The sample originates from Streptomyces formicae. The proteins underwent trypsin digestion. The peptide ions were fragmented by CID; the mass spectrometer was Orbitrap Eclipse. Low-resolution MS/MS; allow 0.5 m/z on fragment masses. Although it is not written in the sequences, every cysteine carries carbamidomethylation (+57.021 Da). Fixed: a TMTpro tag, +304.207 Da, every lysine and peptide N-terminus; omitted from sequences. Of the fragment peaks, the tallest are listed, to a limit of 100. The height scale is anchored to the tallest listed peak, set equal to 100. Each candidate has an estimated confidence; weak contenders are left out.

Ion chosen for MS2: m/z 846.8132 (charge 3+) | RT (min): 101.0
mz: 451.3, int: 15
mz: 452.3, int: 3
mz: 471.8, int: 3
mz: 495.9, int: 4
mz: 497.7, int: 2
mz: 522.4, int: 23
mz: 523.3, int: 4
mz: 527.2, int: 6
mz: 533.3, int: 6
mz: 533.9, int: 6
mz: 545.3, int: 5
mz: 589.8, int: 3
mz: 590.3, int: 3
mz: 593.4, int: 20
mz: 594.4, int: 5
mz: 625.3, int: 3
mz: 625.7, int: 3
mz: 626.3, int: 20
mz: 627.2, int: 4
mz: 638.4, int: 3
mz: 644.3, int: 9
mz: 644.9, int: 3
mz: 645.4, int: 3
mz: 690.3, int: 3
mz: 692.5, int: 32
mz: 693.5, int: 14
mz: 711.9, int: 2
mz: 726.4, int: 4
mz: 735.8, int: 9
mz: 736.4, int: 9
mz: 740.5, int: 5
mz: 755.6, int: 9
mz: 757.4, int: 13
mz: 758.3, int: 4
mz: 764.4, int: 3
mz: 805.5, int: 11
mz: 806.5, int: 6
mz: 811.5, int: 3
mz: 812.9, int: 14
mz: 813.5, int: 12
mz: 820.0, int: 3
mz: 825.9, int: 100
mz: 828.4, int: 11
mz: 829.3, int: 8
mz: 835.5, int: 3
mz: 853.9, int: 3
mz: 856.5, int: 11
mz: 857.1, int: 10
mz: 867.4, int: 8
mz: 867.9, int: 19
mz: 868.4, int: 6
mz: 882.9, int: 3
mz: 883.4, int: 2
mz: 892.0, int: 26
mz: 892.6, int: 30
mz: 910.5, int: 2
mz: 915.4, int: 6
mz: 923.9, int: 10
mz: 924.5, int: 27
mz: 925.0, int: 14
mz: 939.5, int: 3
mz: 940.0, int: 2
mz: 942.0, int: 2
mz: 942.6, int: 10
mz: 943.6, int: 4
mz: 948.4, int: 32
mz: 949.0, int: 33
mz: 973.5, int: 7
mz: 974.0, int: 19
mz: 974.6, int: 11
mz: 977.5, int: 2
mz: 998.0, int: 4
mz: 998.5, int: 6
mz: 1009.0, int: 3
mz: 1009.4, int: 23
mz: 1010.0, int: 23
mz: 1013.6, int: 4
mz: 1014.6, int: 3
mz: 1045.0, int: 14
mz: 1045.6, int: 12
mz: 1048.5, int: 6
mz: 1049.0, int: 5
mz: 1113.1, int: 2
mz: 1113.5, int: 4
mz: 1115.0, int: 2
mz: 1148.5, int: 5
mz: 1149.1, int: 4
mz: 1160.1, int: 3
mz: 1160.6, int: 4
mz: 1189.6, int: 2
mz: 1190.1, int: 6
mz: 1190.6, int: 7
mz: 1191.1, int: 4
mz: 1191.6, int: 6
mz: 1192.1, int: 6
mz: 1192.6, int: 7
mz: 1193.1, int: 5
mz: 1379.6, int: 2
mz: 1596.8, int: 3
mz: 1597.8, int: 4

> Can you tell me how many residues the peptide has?
Number of residues: 19.

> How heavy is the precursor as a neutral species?
Result 2537.418 Da; calc: (m/z − 1.00728) × 3.

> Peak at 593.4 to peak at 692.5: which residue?
Between the peaks lies a gap of 99.1, matching valine (V), for which the residue mass is 99.1.

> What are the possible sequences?
- DM[+15.9949]VTGAVALAEFAHIVAAK (99%)

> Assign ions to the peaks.
y4 at 692.5, b15 2+ at 924.5, b17 2+ at 1009.4, y2 at 522.4, y3 at 593.4, b16 2+ at 974.0, b14 2+ at 867.9, y1 at 451.3, b18 2+ at 1045.0, y4 isotope at 693.5, y13-H2O 2+ at 813.5, y5 at 805.5, y6 at 942.6, y5 isotope at 806.5, y3 isotope at 594.4, y6 isotope at 943.6, y7 at 1013.6, y2 isotope at 523.3, a3 at 638.4, b13 at 1596.8, y1 isotope at 452.3, y7 isotope at 1014.6

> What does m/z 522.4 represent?
m/z: 522.4 | Ion: y2 | Description: the last 2 residues (AK), charge 1+

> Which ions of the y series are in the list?
y1, y2, y3, y4, y5, y6 and y7.

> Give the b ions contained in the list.
b13, b14, b15, b16, b17 and b18.